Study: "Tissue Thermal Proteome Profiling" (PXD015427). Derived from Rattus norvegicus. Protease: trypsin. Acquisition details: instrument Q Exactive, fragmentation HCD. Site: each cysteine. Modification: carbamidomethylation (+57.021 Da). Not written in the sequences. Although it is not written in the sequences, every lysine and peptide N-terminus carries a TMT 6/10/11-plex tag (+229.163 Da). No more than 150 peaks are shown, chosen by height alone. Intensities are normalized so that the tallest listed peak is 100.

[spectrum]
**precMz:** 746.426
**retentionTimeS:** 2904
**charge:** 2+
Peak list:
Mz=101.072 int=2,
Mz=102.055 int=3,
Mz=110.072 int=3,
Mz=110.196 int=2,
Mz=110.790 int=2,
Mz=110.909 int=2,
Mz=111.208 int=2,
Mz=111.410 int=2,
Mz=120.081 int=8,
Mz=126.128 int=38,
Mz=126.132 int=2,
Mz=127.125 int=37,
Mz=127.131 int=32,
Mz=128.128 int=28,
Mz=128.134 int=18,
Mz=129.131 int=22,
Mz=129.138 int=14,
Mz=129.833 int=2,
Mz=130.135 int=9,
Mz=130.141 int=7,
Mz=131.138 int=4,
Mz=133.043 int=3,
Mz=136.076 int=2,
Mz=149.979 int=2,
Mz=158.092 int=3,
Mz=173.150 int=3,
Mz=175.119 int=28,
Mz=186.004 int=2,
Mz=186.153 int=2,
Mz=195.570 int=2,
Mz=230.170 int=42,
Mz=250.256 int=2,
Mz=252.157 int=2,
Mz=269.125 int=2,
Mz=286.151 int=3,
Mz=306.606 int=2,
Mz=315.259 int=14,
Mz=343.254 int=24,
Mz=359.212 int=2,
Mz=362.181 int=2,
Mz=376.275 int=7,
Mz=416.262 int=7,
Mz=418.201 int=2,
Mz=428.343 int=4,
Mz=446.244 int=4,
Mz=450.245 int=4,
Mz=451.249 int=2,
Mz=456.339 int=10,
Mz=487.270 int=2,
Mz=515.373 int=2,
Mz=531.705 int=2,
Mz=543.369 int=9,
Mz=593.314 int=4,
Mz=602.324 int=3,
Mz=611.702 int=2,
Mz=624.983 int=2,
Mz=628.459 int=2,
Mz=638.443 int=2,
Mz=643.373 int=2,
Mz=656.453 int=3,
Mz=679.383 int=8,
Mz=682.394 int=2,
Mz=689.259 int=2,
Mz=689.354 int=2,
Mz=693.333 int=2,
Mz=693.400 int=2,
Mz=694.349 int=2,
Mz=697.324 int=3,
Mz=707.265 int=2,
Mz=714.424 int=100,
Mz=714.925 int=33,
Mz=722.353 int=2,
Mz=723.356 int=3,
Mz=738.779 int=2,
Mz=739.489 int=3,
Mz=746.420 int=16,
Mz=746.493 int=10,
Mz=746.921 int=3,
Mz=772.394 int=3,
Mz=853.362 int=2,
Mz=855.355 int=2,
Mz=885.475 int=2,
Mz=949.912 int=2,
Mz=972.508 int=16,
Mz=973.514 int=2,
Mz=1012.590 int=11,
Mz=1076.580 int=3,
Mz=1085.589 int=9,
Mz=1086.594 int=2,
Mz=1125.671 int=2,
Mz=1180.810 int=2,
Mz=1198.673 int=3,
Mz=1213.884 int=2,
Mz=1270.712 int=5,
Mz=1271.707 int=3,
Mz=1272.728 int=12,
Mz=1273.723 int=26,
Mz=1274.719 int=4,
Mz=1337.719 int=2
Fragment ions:
101.072  immonium Q
102.055  immonium E
126.128  reporter
126.132  reporter
127.125  reporter
127.131  reporter
128.128  reporter
128.134  reporter
129.131  reporter
129.138  reporter
130.135  reporter
130.141  reporter
131.138  reporter
158.092  y1-NH3
175.119  y1
230.170  tag ion
286.151  y2-NH3
315.259  a1
343.254  b1
416.262  y3
428.343  a2
456.339  b2
515.373  a3
543.369  b3
602.324  y5
628.459  a4
638.443  b4-H2O
656.453  b4
689.354  y6
714.424  parent-CH4SO++
714.925  parent-CH4SO++ M+1
739.489  b5-CH4SO
746.420  parent++
746.921  parent++ M+1
772.394  y7-CH4SO
885.475  y8-CH4SO
972.508  y9-CH4SO
973.514  y9-CH4SO M+1
1012.590  b8-CH4SO
1076.580  b8
1085.589  y10-CH4SO
1086.594  y10-CH4SO M+1
1125.671  b9-CH4SO
Likeliest peptide: LISLM(+15.99)SGELQR (99%)
Formula: C61[13C]4H115N16[15N]O20S
Theoretical neutral mass: 1490.8330 Da
Explained intensity: 76%
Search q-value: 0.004
From protein: C2 calcium-dependent domain containing 5 (C2cd5, A0ABK0LND7)
Organism: Rattus norvegicus
Neutral mass: 1490.837 Da
Order taken from the database: G7-E8, L9-Q10